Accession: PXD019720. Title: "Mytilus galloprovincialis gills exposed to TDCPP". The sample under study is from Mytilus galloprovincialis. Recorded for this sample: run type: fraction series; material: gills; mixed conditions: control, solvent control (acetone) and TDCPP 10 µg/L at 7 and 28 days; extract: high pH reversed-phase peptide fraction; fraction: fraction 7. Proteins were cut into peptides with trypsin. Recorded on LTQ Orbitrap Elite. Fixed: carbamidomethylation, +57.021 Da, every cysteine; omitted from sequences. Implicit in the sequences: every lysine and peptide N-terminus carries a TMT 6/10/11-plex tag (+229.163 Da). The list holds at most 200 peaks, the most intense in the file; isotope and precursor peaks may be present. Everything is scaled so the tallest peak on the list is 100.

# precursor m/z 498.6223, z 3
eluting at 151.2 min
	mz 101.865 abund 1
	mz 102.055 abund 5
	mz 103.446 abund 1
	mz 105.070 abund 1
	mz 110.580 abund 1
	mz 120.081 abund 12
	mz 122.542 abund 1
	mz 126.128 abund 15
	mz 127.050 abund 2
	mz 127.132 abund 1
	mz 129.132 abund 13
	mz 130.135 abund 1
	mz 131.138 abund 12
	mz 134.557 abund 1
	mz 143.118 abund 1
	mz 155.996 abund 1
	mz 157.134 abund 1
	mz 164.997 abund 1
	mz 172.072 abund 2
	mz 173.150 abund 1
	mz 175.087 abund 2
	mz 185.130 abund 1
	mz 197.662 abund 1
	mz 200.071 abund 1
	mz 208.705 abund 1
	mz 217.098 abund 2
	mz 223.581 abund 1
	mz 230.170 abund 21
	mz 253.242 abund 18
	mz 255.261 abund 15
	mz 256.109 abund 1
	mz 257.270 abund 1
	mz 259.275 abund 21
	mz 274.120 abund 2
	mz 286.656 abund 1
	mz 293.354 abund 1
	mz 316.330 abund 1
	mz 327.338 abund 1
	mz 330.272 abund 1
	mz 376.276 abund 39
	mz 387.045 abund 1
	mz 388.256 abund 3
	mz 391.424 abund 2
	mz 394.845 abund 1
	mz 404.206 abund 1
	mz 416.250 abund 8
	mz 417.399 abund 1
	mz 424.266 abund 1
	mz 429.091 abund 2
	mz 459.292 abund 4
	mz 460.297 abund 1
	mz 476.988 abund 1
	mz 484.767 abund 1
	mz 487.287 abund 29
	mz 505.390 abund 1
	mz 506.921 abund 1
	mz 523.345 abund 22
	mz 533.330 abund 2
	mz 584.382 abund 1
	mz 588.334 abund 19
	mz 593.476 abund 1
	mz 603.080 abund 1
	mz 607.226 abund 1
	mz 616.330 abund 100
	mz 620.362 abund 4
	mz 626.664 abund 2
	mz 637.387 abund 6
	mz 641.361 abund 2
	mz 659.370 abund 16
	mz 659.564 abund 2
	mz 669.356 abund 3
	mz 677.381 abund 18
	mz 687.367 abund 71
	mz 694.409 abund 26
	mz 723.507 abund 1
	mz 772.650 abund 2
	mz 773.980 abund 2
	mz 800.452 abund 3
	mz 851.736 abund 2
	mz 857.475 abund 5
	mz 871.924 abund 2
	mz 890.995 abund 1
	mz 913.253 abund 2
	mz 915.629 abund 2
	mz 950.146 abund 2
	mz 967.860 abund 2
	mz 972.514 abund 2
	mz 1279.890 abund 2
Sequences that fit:
1. WAEAIGNFK (confidence 99%)
Modified residues: only the fixed ones | Elemental formula: C65[13C]8H110N14[15N]2O17 | Precursor mass error: +0.5 ppm | Matched intensity: 78% | Bond coverage: 8 of 8 | Organism: Mytilus galloprovincialis | Residues whose order the peaks leave open: none
Explained peaks: 102.055 (E immonium); 120.081 (F immonium); 126.128 (reporter); 127.132 (reporter); 129.132 (reporter); 130.135 (reporter); 131.138 (reporter); 157.134 (internal AI-CO); 172.072 (internal GN); 185.130 (internal AI); 230.170 (whole tag); 376.276 (y1); 388.256 (a1); 416.250 (b1); 459.292 (a2); 460.297 (a2+i); 487.287 (b2); 523.345 (y2); 588.334 (a3); 616.330 (b3); 620.362 (y3-NH3); 637.387 (y3); 659.370 (a4); 669.356 (b4-H2O); 677.381 (y4-NH3); 687.367 (b4); 694.409 (y4); 800.452 (b5); 857.475 (b6)